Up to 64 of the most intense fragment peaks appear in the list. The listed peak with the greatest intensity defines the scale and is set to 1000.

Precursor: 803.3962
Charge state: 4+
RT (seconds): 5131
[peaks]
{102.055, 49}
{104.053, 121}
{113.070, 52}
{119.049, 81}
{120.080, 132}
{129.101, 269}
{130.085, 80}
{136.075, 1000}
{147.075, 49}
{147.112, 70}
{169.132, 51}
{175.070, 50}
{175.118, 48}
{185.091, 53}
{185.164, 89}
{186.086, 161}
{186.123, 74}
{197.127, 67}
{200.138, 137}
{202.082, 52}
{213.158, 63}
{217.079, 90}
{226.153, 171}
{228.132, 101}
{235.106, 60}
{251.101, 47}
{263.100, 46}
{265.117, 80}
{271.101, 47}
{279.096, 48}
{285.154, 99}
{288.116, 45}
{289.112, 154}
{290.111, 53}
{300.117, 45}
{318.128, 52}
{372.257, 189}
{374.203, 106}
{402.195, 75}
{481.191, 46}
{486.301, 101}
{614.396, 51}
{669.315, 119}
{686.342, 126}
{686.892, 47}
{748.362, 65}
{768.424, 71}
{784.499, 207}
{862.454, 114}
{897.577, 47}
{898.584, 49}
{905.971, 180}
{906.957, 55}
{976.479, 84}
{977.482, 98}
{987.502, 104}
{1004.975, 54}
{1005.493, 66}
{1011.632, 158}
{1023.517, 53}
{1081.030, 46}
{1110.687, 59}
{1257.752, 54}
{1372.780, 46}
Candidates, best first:
#1 SSNIANVYTTDAYSGMYDFVNIGLKNPKK (prob. 99%)
PTMs: none
Elemental formula: C143H220N36O46S
Theoretical neutral mass: 3209.5703 Da
Error: -4.5 ppm
Share of listed intensity explained: 81%
Cleavages seen: 18 of 28
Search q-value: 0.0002
Species: Streptomyces coelicolor
Fragment ions: 104.053 immonium M, 120.080 immonium F, 129.101 y_1-H2O, 130.085 y_1-NH3, 136.075 immonium Y, 147.075 a_2, 147.112 y_1, 175.070 b_2, 186.086 int AN, 200.138 int NI-CO, 202.082 int SN, 217.079 int TD, 226.153 int PK, 228.132 int NI, 235.106 int AY, 251.101 int YS, 263.100 int DF, 265.117 int YT, 271.101 b_3-H2O, 279.096 int YD, 285.154 int ANV, 288.116 int TDA, 289.112 b_3, 300.117 int TTD-H2O, 318.128 int TTD, 372.257 y_3, 374.203 a_4, 402.195 b_4, 481.191 int YTTD, 486.301 y_4, 614.396 y_5, 669.315 b_7-NH3, 686.342 b_7, 686.892 y_12²⁺, 768.424 y_13²⁺, 784.499 y_7, 862.454 y_15²⁺, 897.577 y_8, 898.584 y_8 13C, 905.971 y_16²⁺, 987.502 y_17²⁺, 1011.632 y_9, 1110.687 y_10, 1257.752 y_11, 1372.780 y_12

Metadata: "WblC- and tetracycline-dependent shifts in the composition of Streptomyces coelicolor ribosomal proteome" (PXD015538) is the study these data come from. Origin (species): Streptomyces coelicolor A3(2). Conditions of this sample: strain: A3(2); material: 70S ribosome fraction; genotype: wild type; treatment: untreated. Protease used: trypsin. Mass spectrometer Q Exactive, fragmentation HCD.